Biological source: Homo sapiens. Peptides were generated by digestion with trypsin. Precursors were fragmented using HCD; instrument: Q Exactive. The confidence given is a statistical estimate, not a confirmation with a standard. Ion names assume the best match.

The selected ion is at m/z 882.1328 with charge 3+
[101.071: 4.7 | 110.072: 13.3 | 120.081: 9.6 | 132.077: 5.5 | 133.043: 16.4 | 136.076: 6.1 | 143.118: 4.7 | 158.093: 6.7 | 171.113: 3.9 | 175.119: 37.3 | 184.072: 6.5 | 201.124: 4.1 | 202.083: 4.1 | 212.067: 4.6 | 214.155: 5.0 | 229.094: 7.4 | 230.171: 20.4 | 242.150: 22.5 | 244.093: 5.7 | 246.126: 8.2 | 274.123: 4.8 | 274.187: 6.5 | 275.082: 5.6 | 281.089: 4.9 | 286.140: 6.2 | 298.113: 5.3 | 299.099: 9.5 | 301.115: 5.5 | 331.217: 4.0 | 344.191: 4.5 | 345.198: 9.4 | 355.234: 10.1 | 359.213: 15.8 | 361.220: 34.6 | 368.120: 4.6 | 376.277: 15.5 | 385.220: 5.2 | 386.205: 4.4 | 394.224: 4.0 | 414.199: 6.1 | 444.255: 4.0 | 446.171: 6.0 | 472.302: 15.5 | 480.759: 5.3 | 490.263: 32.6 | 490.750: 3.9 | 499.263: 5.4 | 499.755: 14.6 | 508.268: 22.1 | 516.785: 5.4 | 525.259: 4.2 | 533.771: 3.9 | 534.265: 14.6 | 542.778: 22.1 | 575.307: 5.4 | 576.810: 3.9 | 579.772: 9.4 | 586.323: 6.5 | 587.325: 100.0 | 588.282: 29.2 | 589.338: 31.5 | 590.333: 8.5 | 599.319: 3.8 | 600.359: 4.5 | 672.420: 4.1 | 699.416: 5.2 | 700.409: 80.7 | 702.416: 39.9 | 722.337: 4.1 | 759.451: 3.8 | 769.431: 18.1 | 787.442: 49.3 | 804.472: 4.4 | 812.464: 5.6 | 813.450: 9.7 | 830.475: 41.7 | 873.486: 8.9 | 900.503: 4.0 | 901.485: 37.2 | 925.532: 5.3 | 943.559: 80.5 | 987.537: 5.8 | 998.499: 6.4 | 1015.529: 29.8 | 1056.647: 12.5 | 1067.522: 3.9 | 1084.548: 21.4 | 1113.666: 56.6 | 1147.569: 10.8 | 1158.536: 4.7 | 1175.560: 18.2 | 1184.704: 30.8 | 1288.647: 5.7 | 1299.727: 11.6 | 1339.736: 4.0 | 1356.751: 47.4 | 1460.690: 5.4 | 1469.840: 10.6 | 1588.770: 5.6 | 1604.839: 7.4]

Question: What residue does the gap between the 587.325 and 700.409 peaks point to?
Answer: The peaks are 113.084 apart, matching leucine or isoleucine (L/I) with residue mass 113.084.

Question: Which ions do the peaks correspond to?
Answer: 175.119 y1, 274.187 y2, 361.220 y3, 490.263 y4, 589.338 y5, 702.416 y6, 830.475 y7, 943.559 y8, 1056.647 y9, 1113.666 y10, 1184.704 y11, 1299.727 y12, 1356.751 y13, 1469.840 y14, 359.213 b1, 472.302 b2, 587.325 b3, 700.409 b4, 787.442 b5, 901.485 b6, 1015.529 b7, 1175.560 b8, 1288.647 b9, 1460.690 b11, 158.093 y1-NH3, 344.191 y3-NH3, 812.464 y7-H2O, 813.450 y7-NH3, 1339.736 y13-NH3, 769.431 b5-H2O, 998.499 b7-NH3, 1158.536 b8-NH3, 331.217 a1, 759.451 a5, 873.486 a6, 987.537 a7, 1147.569 a8, 143.118 internal LG-CO, 171.113 internal LG, 184.072 internal SN-H2O, 201.124 internal LS, 202.083 internal SN, 214.155 internal LQ-CO, 229.094 internal NN, 242.150 internal LQ, 244.093 internal GDA, 246.126 internal C[+57.0215]L-CO, 274.123 internal C[+57.0215]L, 275.082 internal NC[+57.0215], 286.140 internal LGD, 301.115 internal GDAG, 355.234 internal ILQ, 446.171 internal C[+57.0215]LGD, 101.071 immonium Q, 133.043 immonium C(cam), 230.171 whole tag

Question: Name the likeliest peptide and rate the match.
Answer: [+229.1629]-ELDLSNNC[+57.0215]LGDAGILQLVESVR
Confidence in the match: very strong, 99%